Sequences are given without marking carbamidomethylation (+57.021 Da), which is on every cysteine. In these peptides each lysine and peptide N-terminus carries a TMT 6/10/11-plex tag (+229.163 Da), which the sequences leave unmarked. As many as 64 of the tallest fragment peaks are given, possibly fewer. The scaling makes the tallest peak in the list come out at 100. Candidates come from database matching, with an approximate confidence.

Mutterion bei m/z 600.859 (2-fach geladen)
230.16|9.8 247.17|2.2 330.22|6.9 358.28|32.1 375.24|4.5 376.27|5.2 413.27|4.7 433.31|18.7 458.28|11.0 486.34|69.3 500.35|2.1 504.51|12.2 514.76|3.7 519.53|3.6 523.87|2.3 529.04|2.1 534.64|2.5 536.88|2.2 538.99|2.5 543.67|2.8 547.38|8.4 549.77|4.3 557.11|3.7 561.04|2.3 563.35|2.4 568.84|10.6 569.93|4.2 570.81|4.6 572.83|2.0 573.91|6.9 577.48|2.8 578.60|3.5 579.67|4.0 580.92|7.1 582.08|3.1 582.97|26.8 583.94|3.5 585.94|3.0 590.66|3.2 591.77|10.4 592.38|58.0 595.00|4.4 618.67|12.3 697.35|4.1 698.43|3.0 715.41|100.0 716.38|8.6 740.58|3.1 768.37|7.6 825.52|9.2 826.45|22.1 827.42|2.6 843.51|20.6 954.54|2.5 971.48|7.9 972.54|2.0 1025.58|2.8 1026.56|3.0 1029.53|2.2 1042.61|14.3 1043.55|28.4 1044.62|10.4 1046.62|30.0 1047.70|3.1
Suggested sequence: QQPNAGK (very high)
Modifications: only the fixed ones | Monoisotopic mass: 1199.7028 Da | Matched intensity: 47% | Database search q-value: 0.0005 | Protein match: Integrin beta-4 (ITGB4, P16144) | Residues: 871-877 | Taxon: Homo sapiens | Precursor neutral mass: 1199.703 Da
Peak identities:
230.16|9.8 [?] 247.17|2.2 [?] 330.22|6.9 [a1] 358.28|32.1 [?] 375.24|4.5 [?] 376.27|5.2 [y1] 413.27|4.7 [?] 433.31|18.7 [y2] 458.28|11.0 [a2] 486.34|69.3 [b2] 500.35|2.1 [?] 504.51|12.2 [y3] 514.76|3.7 [?] 519.53|3.6 [?] 523.87|2.3 [?] 529.04|2.1 [?] 534.64|2.5 [?] 536.88|2.2 [?] 538.99|2.5 [?] 543.67|2.8 [?] 547.38|8.4 [?] 549.77|4.3 [?] 557.11|3.7 [?] 561.04|2.3 [?] 563.35|2.4 [?] 568.84|10.6 [?] 569.93|4.2 [?] 570.81|4.6 [?] 572.83|2.0 [?] 573.91|6.9 [?] 577.48|2.8 [?] 578.60|3.5 [?] 579.67|4.0 [?] 580.92|7.1 [?] 582.08|3.1 [?] 582.97|26.8 [?] 583.94|3.5 [?] 585.94|3.0 [?] 590.66|3.2 [?] 591.77|10.4 [parent-18^2+] 592.38|58.0 [?] 595.00|4.4 [?] 618.67|12.3 [y4] 697.35|4.1 [?] 698.43|3.0 [?] 715.41|100.0 [y5] 716.38|8.6 [y5 13C] 740.58|3.1 [?] 768.37|7.6 [b5] 825.52|9.2 [b6] 826.45|22.1 [y6-17] 827.42|2.6 [y6-17 13C] 843.51|20.6 [y6] 954.54|2.5 [?] 971.48|7.9 [?] 972.54|2.0 [?] 1025.58|2.8 [?] 1026.56|3.0 [?] 1029.53|2.2 [?] 1042.61|14.3 [?] 1043.55|28.4 [?] 1044.62|10.4 [?] 1046.62|30.0 [?] 1047.70|3.1 [?]

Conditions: The sample was taken from Homo sapiens. The sample: fraction: 18. enzyme=trypsin. The peptide ions were fragmented by CID; the mass spectrometer was Orbitrap Fusion Lumos. Fragment m/z values are accurate only to about 0.5.